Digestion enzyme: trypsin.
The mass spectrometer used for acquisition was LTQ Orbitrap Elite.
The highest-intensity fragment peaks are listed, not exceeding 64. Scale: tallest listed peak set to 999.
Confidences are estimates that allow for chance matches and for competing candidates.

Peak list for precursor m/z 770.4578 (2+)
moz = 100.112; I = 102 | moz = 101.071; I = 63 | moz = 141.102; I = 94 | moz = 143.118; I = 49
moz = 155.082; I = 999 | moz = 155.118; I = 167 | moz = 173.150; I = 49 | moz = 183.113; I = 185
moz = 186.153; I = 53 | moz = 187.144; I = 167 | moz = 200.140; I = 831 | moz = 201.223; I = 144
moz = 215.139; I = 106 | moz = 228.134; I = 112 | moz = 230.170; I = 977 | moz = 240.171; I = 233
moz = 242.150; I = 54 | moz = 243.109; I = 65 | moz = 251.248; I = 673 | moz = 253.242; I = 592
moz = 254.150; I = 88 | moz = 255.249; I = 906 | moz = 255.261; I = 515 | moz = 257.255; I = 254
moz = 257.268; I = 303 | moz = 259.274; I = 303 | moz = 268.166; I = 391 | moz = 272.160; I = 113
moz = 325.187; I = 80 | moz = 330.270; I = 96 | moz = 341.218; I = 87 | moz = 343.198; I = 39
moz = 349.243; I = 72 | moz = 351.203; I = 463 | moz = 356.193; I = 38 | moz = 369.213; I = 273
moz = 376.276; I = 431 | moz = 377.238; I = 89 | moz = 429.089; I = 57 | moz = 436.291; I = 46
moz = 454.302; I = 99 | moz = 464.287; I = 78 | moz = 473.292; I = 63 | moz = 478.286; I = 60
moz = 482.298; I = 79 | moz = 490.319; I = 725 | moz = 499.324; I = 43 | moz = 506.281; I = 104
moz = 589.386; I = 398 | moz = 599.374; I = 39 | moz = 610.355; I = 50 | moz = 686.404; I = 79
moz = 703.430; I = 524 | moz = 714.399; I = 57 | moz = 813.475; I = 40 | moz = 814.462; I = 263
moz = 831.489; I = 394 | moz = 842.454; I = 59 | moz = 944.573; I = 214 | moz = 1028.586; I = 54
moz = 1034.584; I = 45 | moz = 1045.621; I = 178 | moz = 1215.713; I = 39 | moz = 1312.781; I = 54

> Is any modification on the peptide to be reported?
Yes, this peptide carries a TMT 6/10/11-plex tag on K12.

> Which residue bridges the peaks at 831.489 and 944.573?
Subtraction gives 113.084, which matches the residue mass of leucine or isoleucine (L/I) (113.084).

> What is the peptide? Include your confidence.
NIPGITLQNVNK[TMT6plex] (very high)

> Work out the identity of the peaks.
101.071 imm. Q
200.140 a_2+
228.134 b_2+
230.170 whole tag
254.150 GIT-H2O internal
268.166 IPG internal
272.160 GIT internal
325.187 b_3+
343.198 TLQ internal
356.193 LQN internal
369.213 PGIT internal
376.276 y_1+
473.292 y_2-NH3+
482.298 PGITL internal
490.319 y_2+
589.386 y_3+
610.355 PGITLQ internal
686.404 y_4-NH3+
703.430 y_4+
814.462 y_5-NH3+
831.489 y_5+
944.573 y_6+
1028.586 y_7-NH3+
1045.621 y_7+
1312.781 y_10+